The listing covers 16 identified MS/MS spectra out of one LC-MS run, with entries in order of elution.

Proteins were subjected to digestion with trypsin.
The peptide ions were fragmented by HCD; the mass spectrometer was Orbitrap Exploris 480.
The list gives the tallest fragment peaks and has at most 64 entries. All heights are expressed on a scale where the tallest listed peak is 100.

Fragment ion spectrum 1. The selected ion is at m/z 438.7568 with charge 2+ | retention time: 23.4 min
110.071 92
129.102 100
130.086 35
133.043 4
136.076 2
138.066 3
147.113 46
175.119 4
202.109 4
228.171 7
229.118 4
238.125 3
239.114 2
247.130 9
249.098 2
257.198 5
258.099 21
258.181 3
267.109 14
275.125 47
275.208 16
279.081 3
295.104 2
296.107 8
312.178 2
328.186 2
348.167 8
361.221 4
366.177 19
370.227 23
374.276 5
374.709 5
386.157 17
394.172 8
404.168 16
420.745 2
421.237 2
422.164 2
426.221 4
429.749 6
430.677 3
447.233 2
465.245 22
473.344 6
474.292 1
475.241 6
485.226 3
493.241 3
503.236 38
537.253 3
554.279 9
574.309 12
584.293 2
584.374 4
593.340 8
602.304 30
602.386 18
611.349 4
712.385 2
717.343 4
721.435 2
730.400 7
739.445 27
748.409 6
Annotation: y1 +K at 147.113, y2 +K at 275.208, y3 +V at 374.276, y4 +V at 473.344, y5 +E at 602.386, y6 +H at 739.445, y6++ at 370.227, b2 +HH at 275.125, b3 +E at 404.168, b4 +V at 503.236, b5 +V at 602.304, b6 +K at 730.400, y1-H2O at 129.102, y1-NH3 at 130.086, y2-H2O at 257.198, y2-NH3 at 258.181, y5-H2O at 584.374, y6-H2O at 721.435, y6-H2O++ at 361.221, b3-H2O at 386.157, b4-H2O at 485.226, b5-H2O at 584.293, b6-H2O at 712.385, a2 at 247.130, a4 at 475.241, a5 at 574.309, precursor-H2O++ at 429.749, int VK at 228.171, int EV at 229.118, int HE-CO at 239.114, int HE-H2O at 249.098, int HE at 267.109, int EVV at 328.186, int HEV-H2O at 348.167, int HEV at 366.177, int HEVV at 465.245, imm H at 110.071
Proposed sequence: HHEVVKK 99%
Molecular formula: C39H65N13O10; Calculated mass: 875.4977 Da; Error: +1.5 ppm; Backbone bonds with an ion: 6 of 6; Order taken from the database: none

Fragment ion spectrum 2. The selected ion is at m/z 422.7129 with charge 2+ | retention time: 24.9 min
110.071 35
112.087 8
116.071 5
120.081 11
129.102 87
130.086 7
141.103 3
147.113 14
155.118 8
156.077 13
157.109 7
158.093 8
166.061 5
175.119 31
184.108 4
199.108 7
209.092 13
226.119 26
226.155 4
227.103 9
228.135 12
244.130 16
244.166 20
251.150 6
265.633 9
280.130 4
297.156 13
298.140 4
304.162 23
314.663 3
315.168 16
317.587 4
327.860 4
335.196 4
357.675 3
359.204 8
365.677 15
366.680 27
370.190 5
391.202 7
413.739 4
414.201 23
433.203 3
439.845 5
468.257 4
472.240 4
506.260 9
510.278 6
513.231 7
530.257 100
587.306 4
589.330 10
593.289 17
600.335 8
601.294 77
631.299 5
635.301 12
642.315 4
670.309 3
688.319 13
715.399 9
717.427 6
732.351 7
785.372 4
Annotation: y1 +R at 175.119, y6 at 631.299, y7 +G at 688.319, b6 at 510.278, b7 +C[Carbamidomethyl] at 670.309, y1-H2O at 157.109, y1-NH3 at 158.093, a7 at 642.315, precursor-NH3++ at 414.201, imm R-NH3 at 112.087
Proposed sequence: RGPAAGC[Carbamidomethyl]R 90%
Molecular formula: C32H57N15O10S; Calculated mass: 843.4134 Da; Error: -2.5 ppm; Backbone bonds with an ion: 4 of 7; Order taken from the database: P3-G6

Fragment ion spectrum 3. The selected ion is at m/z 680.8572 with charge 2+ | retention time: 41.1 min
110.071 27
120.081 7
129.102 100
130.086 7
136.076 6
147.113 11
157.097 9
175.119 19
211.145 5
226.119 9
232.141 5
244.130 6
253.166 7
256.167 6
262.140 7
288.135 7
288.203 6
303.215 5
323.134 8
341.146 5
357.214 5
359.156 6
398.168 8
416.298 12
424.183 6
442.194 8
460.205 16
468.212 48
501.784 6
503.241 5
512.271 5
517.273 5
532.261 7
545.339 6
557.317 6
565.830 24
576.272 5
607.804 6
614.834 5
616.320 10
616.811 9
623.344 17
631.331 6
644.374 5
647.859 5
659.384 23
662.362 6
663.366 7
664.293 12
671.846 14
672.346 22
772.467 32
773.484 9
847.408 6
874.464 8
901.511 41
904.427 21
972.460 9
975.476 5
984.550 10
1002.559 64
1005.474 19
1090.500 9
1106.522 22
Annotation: y1 +K at 147.113, y2 +R at 303.215, y3 +L at 416.298, y4 +E at 545.339, y5 +N at 659.384, y6 +L at 772.467, y7 +E at 901.511, y8 +T at 1002.559, y8++ at 501.784, y9++ +K at 565.830, y10++ +D at 623.344, b3 +DDK at 359.156, b4 +T at 460.205, b10++ at 607.804, y1-H2O at 129.102, y1-NH3 at 130.086, y8-H2O at 984.550, y9-NH3++ at 557.317, y10-NH3++ at 614.834, b3-H2O at 341.146, b4-H2O at 442.194, precursor-H2O++ at 671.846, precursor-NH3++ at 672.346, int DK at 244.130
Proposed sequence: DDKTELNELRK 99%
Molecular formula: C56H97N17O22; Calculated mass: 1359.6994 Da; Error: +0.3 ppm; Backbone bonds with an ion: 10 of 10; Order taken from the database: none
Looks chimeric with: IRDLSEEEVNR [z=2] - y1 at 175.119, y4 at 517.273, b8 at 972.460, y8 at 975.476, y9 at 1090.500

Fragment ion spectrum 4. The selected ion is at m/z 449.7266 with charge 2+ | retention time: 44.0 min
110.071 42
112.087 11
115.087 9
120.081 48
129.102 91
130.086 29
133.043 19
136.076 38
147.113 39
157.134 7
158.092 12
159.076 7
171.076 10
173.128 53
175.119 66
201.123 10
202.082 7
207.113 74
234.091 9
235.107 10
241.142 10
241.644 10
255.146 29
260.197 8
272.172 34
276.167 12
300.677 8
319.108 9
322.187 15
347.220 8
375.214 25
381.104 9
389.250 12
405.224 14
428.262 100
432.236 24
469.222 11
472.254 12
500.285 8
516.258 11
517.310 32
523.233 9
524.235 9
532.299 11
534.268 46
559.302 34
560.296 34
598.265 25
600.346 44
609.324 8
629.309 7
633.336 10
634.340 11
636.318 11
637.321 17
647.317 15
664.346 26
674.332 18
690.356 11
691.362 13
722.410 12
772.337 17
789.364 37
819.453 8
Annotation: y1 +R at 175.119, y2 +T at 276.167, y3 +I at 389.250, y4 +Q at 517.310, y5 +M[Oxidation] at 664.346, b2 +SF at 235.107, y1-NH3 at 158.092, y4-NH3 at 500.285, y5-CH4SO at 600.346, y5-NH3 at 647.317, a2 at 207.113, imm R-NH3 at 112.087, imm F at 120.081
Proposed sequence: SFM[Oxidation]QITR 99%
Molecular formula: C38H63N11O12S; Calculated mass: 897.4378 Da; Error: +0.9 ppm; Backbone bonds with an ion: 5 of 6; Order taken from the database: S1-F2
Looks chimeric with: RFAGQNDMGVPR [z=3] - y2 at 272.172, b3 at 375.214, y4 at 428.262, b4 at 432.236, y5 at 559.302, b5 at 560.296, y6 at 674.332, b7 at 789.364

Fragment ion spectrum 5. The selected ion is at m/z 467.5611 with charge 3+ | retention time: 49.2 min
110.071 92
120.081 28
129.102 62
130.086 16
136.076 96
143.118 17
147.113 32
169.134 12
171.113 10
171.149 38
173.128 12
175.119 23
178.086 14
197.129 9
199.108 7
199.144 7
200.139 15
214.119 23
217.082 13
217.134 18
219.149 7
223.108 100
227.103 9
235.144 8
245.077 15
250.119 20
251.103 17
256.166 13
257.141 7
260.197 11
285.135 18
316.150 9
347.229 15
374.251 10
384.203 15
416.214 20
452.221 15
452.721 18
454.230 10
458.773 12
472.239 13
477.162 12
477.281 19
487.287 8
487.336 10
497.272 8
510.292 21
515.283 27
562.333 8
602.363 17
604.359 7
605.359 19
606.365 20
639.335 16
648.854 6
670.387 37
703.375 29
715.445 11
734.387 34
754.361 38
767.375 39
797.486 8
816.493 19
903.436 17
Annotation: y1 +K at 147.113, y2 +I at 260.197, y3 +S at 347.229, y4 +Y at 510.292, y5 +E at 639.335, y6 +D at 754.361, b2 +AK at 200.139, b4 +TD at 416.214, b5 +V at 515.283, y1-H2O at 129.102, y1-NH3 at 130.086, b5-H2O at 497.272, a5 at 487.287, int TDV at 316.150, imm Y at 136.076
Proposed sequence: AKTDVMDEYSIK at M+1 90%
Molecular formula: C60H98N14O22S; Calculated mass: 1398.6701 Da; Backbone bonds with an ion: 9 of 11; Order taken from the database: A1-K2, T3-D4

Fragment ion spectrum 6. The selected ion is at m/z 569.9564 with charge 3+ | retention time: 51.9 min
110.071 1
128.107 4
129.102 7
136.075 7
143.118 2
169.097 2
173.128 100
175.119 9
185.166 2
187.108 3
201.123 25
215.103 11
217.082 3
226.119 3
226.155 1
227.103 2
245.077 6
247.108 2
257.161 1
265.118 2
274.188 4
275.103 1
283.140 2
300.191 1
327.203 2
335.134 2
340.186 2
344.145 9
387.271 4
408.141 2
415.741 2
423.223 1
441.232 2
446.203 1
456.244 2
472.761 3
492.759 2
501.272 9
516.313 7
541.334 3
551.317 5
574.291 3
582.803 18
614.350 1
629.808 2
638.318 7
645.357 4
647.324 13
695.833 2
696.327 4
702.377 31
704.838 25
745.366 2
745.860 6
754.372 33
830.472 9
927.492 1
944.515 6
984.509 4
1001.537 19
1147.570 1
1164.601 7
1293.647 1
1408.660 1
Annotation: y1 +R at 175.119, y2 +V at 274.188, y3 +I at 387.271, y4 +E at 516.313, y5 +E at 645.357, y6 +G at 702.377, y7 +K at 830.472, y7++ at 415.741, y8 +N at 944.515, y8++ at 472.761, y9 +G at 1001.537, y9++ at 501.272, y10 +Y at 1164.601, y10++ at 582.803, y11 +E at 1293.647, y11++ at 647.324, y12 +D at 1408.660, y12++ at 704.838, y13++ +V at 754.372, b2 +SI at 201.123, b3 +V at 300.191, y2-NH3 at 257.161, y8-NH3 at 927.492, y9-NH3 at 984.509, y9-NH3++ at 492.759, y10-NH3 at 1147.570, y10-NH3++ at 574.291, y11-H2O++ at 638.318, y12-H2O++ at 695.833, y12-NH3++ at 696.327, y13-H2O++ at 745.366, y13-NH3++ at 745.860, a2 at 173.128, int VD-CO at 187.108, int VD at 215.103, int DE-CO at 217.082, int DE at 245.077, int YGN at 335.134, int VDE at 344.145, int DEY at 408.141, imm Y at 136.075
Proposed sequence: SIVDEYGNKGEEIVR 99%
Molecular formula: C73H118N20O27; Calculated mass: 1706.8475 Da; Error: -0.1 ppm; Backbone bonds with an ion: 13 of 14; Order taken from the database: S1-I2

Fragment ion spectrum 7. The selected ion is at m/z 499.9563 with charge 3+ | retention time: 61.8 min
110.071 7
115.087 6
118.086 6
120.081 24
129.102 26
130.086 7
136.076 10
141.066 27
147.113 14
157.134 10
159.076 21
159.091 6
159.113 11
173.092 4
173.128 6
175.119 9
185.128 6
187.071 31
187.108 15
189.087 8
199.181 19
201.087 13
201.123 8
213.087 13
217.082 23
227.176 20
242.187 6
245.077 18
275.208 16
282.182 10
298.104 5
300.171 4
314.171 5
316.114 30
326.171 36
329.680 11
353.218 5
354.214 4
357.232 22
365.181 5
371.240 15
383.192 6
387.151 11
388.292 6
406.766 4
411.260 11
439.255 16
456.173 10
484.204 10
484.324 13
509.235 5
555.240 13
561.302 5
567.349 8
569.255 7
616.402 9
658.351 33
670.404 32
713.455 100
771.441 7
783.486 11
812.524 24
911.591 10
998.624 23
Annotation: y1 +K at 147.113, y2 +K at 275.208, y3 +I at 388.292, y5 +DL at 616.402, y6 +P at 713.455, y6++ at 357.232, y7 +V at 812.524, y7++ at 406.766, y8 +V at 911.591, y9 +S at 998.624, b2 +AD at 187.071, b3 +E at 316.114, b4 +A at 387.151, y1-H2O at 129.102, y1-NH3 at 130.086, b3-H2O at 298.104, b6-H2O at 569.255, a2 at 159.076, int EAL at 314.171, int PDL at 326.171, int PDLI at 439.255, int PDLIK at 567.349
Proposed sequence: ADEALSVVPDLIKK 99%
Molecular formula: C67H116N16O22; Calculated mass: 1496.8450 Da; Error: +1.4 ppm; Backbone bonds with an ion: 11 of 13; Order taken from the database: A1-D2, D10-L11

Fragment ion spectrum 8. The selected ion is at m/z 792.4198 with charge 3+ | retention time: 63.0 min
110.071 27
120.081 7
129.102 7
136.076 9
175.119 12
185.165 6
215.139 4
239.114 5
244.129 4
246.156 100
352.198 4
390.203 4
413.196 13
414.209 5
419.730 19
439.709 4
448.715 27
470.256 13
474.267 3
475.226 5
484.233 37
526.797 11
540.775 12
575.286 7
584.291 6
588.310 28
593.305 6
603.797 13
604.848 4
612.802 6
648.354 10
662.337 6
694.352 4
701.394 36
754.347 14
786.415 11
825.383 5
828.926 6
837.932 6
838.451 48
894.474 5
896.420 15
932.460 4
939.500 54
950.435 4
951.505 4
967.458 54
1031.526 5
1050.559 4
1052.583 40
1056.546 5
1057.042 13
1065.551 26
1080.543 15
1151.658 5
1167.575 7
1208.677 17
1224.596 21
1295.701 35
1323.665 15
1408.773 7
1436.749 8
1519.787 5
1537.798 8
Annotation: y1 +R at 175.119, y2 +A at 246.156, y4 +LD at 474.267, y5 +N at 588.310, y6 +I at 701.394, y7 +H at 838.451, y7++ at 419.730, y8 +T at 939.500, y8++ at 470.256, y9 +L at 1052.583, y9++ at 526.797, y10 +V at 1151.658, y11 +G at 1208.677, y12 +S at 1295.701, y12++ at 648.354, b3 +QER at 414.209, b6 +PQD at 754.347, b7 +A at 825.383, b7++ at 413.196, b8 +A at 896.420, b8++ at 448.715, b9 +A at 967.458, b9++ at 484.233, b10 +I at 1080.543, b10++ at 540.775, b11 +S at 1167.575, b11++ at 584.291, b12 +G at 1224.596, b12++ at 612.802, b13 +V at 1323.665, b13++ at 662.337, b14 +L at 1436.749, b15 +T at 1537.798, b16++ +H at 837.932, b17++ +I at 894.474, b20++ +NLD at 1065.551, y20-H2O++ at 1050.559, b8-H2O++ at 439.709, b9-NH3 at 950.435, b9-H2O++ at 475.226, b11-H2O++ at 575.286, b12-H2O++ at 603.797, b15-H2O at 1519.787, b16-H2O++ at 828.926, b20-H2O++ at 1056.546, b20-NH3++ at 1057.042, precursor-H2O+++ at 786.415, int LT at 215.139, int TH at 239.114, int SGV at 244.129, int LTH at 352.198, imm H at 110.071
Proposed sequence: QERPQDAAAISGVLTHINLDAR 99%
Molecular formula: C100H167N33O34; Calculated mass: 2374.2353 Da; Error: +0.9 ppm; Backbone bonds with an ion: 16 of 21; Order taken from the database: Q1-R3, P4-D6, L19-D20

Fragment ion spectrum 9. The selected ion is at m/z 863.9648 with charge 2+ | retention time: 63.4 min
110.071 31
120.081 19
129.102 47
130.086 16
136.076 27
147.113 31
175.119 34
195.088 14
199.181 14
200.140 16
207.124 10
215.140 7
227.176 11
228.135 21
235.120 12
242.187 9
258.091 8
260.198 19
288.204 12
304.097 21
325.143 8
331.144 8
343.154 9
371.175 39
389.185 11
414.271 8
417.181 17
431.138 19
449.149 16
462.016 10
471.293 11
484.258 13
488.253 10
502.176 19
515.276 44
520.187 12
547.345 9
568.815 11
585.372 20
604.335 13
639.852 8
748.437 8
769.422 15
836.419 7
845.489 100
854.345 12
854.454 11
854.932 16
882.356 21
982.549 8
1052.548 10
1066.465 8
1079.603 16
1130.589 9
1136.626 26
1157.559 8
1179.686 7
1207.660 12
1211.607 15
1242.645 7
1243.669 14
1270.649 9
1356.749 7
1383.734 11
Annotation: y1 +K at 147.113, y4 +PQV at 471.293, y7 +PNS at 769.422, y9++ +M[Oxidation]L at 515.276, y10 +T at 1130.589, y11 +I at 1243.669, y12 +I at 1356.749, b2 +C[Carbamidomethyl]P at 258.091, b3 +L at 371.175, b4 +I at 484.258, y1-H2O at 129.102, y1-NH3 at 130.086
Proposed sequence: C[Carbamidomethyl]PLIITM[Oxidation]LPNSPQVK 99%
Molecular formula: C76H131N19O22S2; Calculated mass: 1725.9157 Da; Error: -0.4 ppm; Backbone bonds with an ion: 8 of 14; Order taken from the database: C1-P2, M7-L8, P9-S11, P12-V14

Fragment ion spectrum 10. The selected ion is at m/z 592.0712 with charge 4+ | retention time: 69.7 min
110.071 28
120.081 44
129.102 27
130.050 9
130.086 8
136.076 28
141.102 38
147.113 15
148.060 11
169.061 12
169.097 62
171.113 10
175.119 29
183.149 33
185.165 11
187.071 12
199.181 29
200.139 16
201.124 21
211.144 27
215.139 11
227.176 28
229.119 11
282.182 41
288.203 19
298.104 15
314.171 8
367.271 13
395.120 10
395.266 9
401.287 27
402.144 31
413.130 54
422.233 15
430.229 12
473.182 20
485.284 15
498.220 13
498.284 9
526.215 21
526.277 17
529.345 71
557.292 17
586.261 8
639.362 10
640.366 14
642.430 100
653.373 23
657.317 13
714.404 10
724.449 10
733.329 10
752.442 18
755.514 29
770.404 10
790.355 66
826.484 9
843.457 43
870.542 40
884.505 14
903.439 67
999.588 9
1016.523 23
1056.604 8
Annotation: y1 +R at 175.119, y6 at 714.404, y8 +AV at 884.505, b5 at 485.284, b7 +PA at 653.373, b8 +V at 752.442, a8 at 724.449, imm H at 110.071, imm F at 120.081
Proposed sequence: RGGTLPAVMNAANEVAVHAFLAR 90%
Molecular formula: C103H169N33O29S; Calculated mass: 2364.2485 Da; Error: +3.1 ppm; Backbone bonds with an ion: 6 of 22; Order taken from the database: R1-L5, P6-A7, M9-V15, A16-V17, H18-A22

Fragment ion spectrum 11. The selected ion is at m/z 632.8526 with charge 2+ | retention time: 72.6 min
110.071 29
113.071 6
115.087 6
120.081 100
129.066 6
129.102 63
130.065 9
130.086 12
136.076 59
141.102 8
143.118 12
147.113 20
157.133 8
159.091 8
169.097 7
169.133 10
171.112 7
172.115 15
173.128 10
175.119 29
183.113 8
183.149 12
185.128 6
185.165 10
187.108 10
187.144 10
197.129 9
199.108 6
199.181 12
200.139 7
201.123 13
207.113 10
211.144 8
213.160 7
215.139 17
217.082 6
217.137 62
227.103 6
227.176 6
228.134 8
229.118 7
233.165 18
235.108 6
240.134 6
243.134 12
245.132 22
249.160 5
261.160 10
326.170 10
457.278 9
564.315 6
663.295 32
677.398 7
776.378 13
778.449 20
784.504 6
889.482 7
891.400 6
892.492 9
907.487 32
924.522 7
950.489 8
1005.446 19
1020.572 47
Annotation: y1 +R at 175.119, y4 +EIF at 564.315, y5 +L at 677.398, y6 +T at 778.449, y7 +E at 907.487, y8 +I at 1020.572, b2 +MI at 245.132, y7-H2O at 889.482, a2 at 217.137, imm F at 120.081
Proposed sequence: MIIETLEIFR 99%
Molecular formula: C58H97N13O16S; Calculated mass: 1263.6897 Da; Error: +0.8 ppm; Backbone bonds with an ion: 6 of 9; Order taken from the database: M1-I2, E7-F9

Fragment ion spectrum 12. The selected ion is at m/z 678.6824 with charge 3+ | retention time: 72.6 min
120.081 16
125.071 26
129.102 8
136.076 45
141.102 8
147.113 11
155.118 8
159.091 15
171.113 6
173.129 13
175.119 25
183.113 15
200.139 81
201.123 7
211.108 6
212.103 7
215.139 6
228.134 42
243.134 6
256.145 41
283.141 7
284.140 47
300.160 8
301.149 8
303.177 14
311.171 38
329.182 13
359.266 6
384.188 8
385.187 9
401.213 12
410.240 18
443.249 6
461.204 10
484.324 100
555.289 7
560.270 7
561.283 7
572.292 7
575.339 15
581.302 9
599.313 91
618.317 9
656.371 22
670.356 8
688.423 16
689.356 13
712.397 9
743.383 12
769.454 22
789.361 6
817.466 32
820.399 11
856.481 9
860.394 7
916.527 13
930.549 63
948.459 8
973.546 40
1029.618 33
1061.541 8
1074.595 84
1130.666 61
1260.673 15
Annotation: y1 +R at 175.119, y3 +GA at 303.177, y6 +TVD at 618.317, y7 +A at 689.356, y8 +M at 820.399, y9 +Q at 948.459, y10 +L at 1061.541, b4 at 301.149, y11-NH3++ at 572.292, b3-H2O at 212.103, b4-H2O at 283.141, imm Y at 136.076
Proposed sequence: GATALPAYEVLQMATVDGAR 90%
Molecular formula: C88H144N24O29S; Calculated mass: 2033.0252 Da; Error: +0.1 ppm; Backbone bonds with an ion: 8 of 19; Order taken from the database: G1-A4, L5-V10, T15-D17, G18-A19
Looks chimeric with: NLTVLELSELVK [z=2] - y1 at 147.113, b2 at 228.134, b3 at 329.182, y3 at 359.266, y5 at 575.339, y6 at 688.423, y7 at 817.466, y8 at 930.549, y9 at 1029.618, y10 at 1130.666

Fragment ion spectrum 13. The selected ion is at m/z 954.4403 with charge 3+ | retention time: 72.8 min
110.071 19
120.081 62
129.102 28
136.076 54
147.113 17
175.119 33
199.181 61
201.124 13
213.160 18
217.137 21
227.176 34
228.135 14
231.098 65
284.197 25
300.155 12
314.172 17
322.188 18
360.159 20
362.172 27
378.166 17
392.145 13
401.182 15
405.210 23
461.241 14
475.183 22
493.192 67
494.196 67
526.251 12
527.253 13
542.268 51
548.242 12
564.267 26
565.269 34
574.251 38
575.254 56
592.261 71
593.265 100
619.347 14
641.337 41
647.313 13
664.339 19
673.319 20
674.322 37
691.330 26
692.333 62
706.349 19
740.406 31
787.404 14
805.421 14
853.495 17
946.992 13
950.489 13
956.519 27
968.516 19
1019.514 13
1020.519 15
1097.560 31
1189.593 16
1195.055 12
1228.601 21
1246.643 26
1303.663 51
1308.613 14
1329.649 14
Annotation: y1 +R at 175.119, y3 +TE at 405.210, y4 +H at 542.268, y5 +V at 641.337, y6 +V at 740.406, y7 +I at 853.495, y8 +D at 968.516, y9 +E at 1097.560, y10 +M at 1228.601, y11 +T at 1329.649, b2 +IL at 227.176, b3 +G at 284.197, a2 at 199.181, imm H at 110.071, imm F at 120.081, imm Y at 136.076
Proposed sequence: ILGYSFMQNFGC[Carbamidomethyl]NTMEDIVVHTER 99%
Molecular formula: C124H189N33O39S3; Calculated mass: 2860.2983 Da; Error: +0.3 ppm; Backbone bonds with an ion: 12 of 23; Order taken from the database: Y4-N13, T22-E23

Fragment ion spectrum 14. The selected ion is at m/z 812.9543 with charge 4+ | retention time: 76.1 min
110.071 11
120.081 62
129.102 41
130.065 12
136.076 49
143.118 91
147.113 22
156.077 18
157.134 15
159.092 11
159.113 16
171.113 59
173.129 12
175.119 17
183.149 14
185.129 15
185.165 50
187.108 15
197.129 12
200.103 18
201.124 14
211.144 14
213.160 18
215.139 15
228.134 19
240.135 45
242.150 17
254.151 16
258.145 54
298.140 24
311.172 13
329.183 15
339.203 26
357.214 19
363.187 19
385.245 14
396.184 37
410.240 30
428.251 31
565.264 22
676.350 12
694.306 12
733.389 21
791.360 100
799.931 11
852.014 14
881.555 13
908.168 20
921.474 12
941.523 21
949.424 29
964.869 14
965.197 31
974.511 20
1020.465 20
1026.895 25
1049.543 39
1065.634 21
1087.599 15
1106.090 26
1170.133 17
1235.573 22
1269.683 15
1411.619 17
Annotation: y1 +K at 147.113, y3 +SE at 363.187, y5 +AM at 565.264, y6 +E at 694.306, y7 +P at 791.360, y7++ at 396.184, y9 +SA at 949.424, y10 +A at 1020.465, y15++ at 799.931, y20++ at 1049.543, y21++ +L at 1106.090, y22++ +K at 1170.133, y24++ +AQ at 1269.683, y26+++ +AI at 908.168, y28+++ +AV at 964.869, y30+++ +SV at 1026.895, b2 +AV at 171.113, b3 +S at 258.145, b4 +V at 357.214, b5 +A at 428.251, b21++ at 1065.634, y1-H2O at 129.102, b3-H2O at 240.135, b4-H2O at 339.203, b5-H2O at 410.240, a2 at 143.118, int AI-CO at 157.134, int VS-CO at 159.113, int LP-CO at 183.149, int AI at 185.129, int LV-CO at 185.165, int VS at 187.108, int AQ at 200.103, int LP at 211.144, int LV at 213.160, int AVA at 242.150, int APE at 298.140, int VASA at 329.183, y28+++ iso1 at 965.197
Proposed sequence: AVSVAVAIAQKLGVDLDRLPLVASAPEAMSEK 99%
Molecular formula: C143H246N38O45S; Calculated mass: 3247.7850 Da; Error: +1.0 ppm; Backbone bonds with an ion: 18 of 31; Order taken from the database: A1-V2, A7-I8, A9-Q10, G13-D17, R18-L21, S24-A25, A28-M29, S30-E31

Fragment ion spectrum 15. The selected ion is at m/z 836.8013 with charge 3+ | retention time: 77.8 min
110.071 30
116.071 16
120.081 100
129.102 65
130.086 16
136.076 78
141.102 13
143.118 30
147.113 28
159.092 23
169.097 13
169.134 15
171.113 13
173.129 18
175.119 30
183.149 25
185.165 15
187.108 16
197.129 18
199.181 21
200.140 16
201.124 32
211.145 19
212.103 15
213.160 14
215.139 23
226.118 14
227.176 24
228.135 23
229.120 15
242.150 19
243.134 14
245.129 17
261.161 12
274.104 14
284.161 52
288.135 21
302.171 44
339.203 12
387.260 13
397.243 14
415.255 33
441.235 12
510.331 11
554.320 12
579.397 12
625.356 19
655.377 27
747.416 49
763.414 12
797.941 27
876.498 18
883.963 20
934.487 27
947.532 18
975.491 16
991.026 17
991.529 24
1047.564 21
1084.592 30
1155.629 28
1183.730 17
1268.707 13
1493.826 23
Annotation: y1 +R at 175.119, y6 at 763.414, y7 +L at 876.498, y8 +A at 947.532, y9 +H at 1084.592, y10 +A at 1155.629, y11 +L at 1268.707, y14 +PGA at 1493.826, y14++ at 747.416, y15++ +T at 797.941, y17++ +GD at 883.963, y18++ +T at 934.487, y19++ +I at 991.026, y20++ +I at 1047.564, b3 +TSL at 302.171, b4 +L at 415.255, b3-H2O at 284.161, b4-H2O at 397.243, b5-H2O at 510.331, a4 at 387.260, int SL-CO at 173.129, int IT-H2O at 197.129, int LL-CO at 199.181, int SL at 201.124, int IT at 215.139, int PGA at 226.118, int LL at 227.176, int LQ at 242.150, int TGD at 274.104, int PGAL at 339.203, imm H at 110.071, imm F at 120.081, y19++ iso1 at 991.529
Proposed sequence: TSLLIITGDTPGALAHALQEFALR 98%
Molecular formula: C113H186N30O34; Calculated mass: 2507.3748 Da; Error: +2.9 ppm; Backbone bonds with an ion: 14 of 23; Order taken from the database: T1-L3, G8-D9, P11-A13, Q19-L23

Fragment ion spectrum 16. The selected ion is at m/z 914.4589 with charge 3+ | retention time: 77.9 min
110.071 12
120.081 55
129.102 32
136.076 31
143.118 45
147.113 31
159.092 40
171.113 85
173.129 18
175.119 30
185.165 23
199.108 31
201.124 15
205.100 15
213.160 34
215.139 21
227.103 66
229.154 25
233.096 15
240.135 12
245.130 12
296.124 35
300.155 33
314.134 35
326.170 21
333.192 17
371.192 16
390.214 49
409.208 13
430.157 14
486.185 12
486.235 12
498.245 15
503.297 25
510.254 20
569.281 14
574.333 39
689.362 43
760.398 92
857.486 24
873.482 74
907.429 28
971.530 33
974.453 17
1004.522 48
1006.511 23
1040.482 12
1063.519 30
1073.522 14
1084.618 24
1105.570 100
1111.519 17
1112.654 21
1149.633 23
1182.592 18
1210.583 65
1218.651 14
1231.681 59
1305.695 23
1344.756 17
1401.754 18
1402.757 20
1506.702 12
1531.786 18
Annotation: y1 +K at 147.113, y2 +W at 333.192, y3 +G at 390.214, y4 +L at 503.297, y5 +A at 574.333, y6 +D at 689.362, y7 +A at 760.398, y8 +I at 873.482, y9 +M at 1004.522, y10 +T at 1105.570, y11 +I at 1218.651, y12 +S at 1305.695, y14 +PE at 1531.786, b2 +VA at 171.113, b3 +E at 300.155, b9 at 907.429, b11 +VG at 1063.519, b12 +F at 1210.583, y1-H2O at 129.102, b22-NH3++ at 1111.519, a2 at 143.118, a12 at 1182.592, int SI-CO at 173.129, int PE-CO at 199.108, int SI at 201.124, int TM-CO at 205.100, int IT at 215.139, int PE at 227.103, int TM at 233.096, int FP at 245.130, int PES-H2O at 296.124, int PES at 314.134, int IADA at 371.192, int AEND at 430.157, imm H at 110.071, imm F at 120.081, imm W at 159.092
Proposed sequence: VAENDLAGHVGFPESITMIADALGWK 99%
Molecular formula: C123H189N31O38S; Calculated mass: 2740.3531 Da; Error: +0.7 ppm; Backbone bonds with an ion: 17 of 25; Order taken from the database: V1-A2, N4-H9, V10-G11, P13-E14